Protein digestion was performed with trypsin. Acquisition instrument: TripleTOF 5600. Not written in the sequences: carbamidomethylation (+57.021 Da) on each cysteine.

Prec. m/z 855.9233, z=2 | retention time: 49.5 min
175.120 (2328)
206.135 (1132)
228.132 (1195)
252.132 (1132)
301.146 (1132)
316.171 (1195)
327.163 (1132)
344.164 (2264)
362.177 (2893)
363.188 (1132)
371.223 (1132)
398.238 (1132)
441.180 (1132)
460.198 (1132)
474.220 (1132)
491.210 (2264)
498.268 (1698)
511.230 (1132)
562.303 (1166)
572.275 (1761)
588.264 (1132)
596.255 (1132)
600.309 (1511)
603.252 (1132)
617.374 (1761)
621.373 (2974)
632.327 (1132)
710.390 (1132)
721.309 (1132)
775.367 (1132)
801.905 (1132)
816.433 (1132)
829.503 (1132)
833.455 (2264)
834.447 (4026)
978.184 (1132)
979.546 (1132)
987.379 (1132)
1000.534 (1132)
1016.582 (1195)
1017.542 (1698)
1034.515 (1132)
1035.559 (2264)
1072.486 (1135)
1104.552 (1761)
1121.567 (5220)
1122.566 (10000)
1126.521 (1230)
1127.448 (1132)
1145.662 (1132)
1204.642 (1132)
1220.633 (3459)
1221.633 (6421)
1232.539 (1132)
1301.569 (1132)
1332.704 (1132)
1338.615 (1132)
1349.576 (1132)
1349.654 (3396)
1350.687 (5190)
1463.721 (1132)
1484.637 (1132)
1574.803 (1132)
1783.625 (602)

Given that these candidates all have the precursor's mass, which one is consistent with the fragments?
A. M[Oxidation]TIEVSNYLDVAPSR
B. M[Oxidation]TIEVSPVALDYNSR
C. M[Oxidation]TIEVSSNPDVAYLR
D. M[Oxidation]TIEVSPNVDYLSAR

C

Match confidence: 0.99
Fragment ions: y1 = 175.120, b3-H2O = 344.164, b3 = 362.177, b4 = 491.210, b5-H2O = 572.275, y5 = 621.373, y7-NH3 = 816.433, y7 = 833.455, y9 = 1034.515, y10-NH3 = 1104.552, y10 = 1121.567, y11 = 1220.633, y12 = 1349.654